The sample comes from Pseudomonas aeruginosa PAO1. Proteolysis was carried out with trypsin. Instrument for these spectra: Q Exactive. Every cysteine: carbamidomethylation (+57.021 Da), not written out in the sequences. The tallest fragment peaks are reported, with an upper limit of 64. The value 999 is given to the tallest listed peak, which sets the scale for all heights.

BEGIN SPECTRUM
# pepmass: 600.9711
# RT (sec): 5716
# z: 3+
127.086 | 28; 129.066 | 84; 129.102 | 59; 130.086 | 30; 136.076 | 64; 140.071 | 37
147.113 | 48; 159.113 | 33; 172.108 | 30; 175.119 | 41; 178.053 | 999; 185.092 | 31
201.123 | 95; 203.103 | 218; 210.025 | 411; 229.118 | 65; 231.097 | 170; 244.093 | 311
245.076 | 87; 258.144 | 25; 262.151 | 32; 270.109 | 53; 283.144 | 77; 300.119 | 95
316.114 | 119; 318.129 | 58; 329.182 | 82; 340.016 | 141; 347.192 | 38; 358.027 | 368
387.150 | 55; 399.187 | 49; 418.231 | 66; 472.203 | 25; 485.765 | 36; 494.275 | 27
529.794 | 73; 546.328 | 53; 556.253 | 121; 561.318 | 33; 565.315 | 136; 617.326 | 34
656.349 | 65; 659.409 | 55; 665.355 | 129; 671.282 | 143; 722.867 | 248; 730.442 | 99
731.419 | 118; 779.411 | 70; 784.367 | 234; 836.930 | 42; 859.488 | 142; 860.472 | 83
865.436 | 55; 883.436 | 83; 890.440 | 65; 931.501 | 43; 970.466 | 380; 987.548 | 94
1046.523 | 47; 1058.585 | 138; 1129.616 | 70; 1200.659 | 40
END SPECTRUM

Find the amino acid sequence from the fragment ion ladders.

The neutral mass of the precursor (m/z 600.9711, 3+) is 1799.891 Da.

Here is the y series, read from the C-terminus and starting from water plus a proton (19.018):
y1 147.113: +128.095 = K
y3 347.192: +200.079 = maybe A + E; order not shown
y4 418.231: +71.039 = A
y5 546.328: +128.097 = K
y6 659.409: +113.081 = L/I
y7 730.442: +71.033 = A
y8 859.488: +129.046 = E
y9 987.548: +128.060 = Q
y10 1058.585: +71.037 = A
y11 1129.616: +71.031 = A
y12 1200.659: +71.043 = A
Subtracting the last y ion from MH+: 600.24 = a gap, not read here

b-ion series, N-terminus onward, starting at 1.007 (a proton):
b? 129.066: +128.059 = maybe Q, or A + G; order not shown
b? 244.093: +115.027 = D
b? 472.203: +228.110 = maybe D + L/I, or E + V, or M + P; order not shown

Between the cleavages of b 472.203 and y 1200.659, by the precursor mass: 129.04 = E

Together the steps give <128.059>D<228.110>EAAAQEALKA<200.079>K, with each open stretch written as its mass. Leu and Ile weigh the same, so both are written L.

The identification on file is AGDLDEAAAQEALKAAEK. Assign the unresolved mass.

- AG: calculated 128.059, observed 128.059
- LD: calculated 228.111, observed 228.110
- AE: calculated 200.080, observed 200.079
Whole peptide: calculated 1799.890 Da, measured 1799.891.

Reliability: 99%
Ion assignments: 129.066 b2, 129.102 y1-H2O, 130.086 y1-NH3, 147.113 y1, 244.093 b3, 258.144 y2-H2O, 316.114 internal DEA, 329.182 y3-H2O, 347.192 y3, 387.150 internal DEAA, 418.231 y4, 472.203 b5, 485.765 y9-NH3(2+), 494.275 y9(2+), 529.794 y10(2+), 546.328 y5, 565.315 y11(2+), 656.349 y13-H2O(2+), 659.409 y6, 665.355 y13(2+), 722.867 y14(2+), 730.442 y7, 779.411 y15(2+), 836.930 y16(2+), 859.488 y8, 865.436 y17(2+), 987.548 y9, 1058.585 y10, 1129.616 y11, 1200.659 y12